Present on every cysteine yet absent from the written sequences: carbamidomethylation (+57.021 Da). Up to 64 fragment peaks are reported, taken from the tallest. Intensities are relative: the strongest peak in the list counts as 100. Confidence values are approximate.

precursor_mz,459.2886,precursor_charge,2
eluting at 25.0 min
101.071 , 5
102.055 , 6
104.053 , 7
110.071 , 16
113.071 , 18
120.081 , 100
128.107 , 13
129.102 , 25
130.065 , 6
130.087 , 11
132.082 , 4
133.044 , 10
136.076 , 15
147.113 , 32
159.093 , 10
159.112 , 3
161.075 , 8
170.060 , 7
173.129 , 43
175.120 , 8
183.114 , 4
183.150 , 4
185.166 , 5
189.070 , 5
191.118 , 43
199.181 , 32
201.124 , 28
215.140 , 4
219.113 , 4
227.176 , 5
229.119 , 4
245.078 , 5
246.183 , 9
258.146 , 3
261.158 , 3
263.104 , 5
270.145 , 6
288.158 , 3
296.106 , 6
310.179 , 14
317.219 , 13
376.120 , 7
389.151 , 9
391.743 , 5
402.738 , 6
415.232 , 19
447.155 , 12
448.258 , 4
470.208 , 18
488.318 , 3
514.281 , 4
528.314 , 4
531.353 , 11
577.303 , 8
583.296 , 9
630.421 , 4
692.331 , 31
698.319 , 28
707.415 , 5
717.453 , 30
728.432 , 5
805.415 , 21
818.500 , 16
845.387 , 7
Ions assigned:
173.129  a2
147.113  y1
717.453  y7
201.124  b2
129.102  y1-H2O
818.500  y8
317.219  y3
531.353  y5
130.087  y1-NH3
270.145  b3-H2O
183.114  b2-H2O
630.421  y6
288.158  b3
Call: VTSVTIGIK 99%
Mods: none
Elemental formula: C41H76N10O13
Calculated monoisotopic mass: 916.5593 Da
Matched intensity: 28%
Bond coverage: 6 of 8
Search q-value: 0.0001
Order not fixed by the main ion series: T5-I6, G7-I8
Likely co-fragmented peptide: LLDEMAVK/2 at m/z 459.75, with b2 227.176, y2 246.183, y4 448.258, y5 577.303, y6 692.331, y7 805.415

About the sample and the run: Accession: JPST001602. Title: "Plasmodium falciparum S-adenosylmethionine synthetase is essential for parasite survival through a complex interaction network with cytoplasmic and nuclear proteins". Recorded for this sample: organism: Plasmodium falciparum; strain: NF54; extract: streptavidin pull-down of biotinylated proteins; method: nanoLC-MS/MS Orbitrap Exploris 480 DDA positive mode. Cleavage enzyme: trypsin. Fragmentation method: HCD.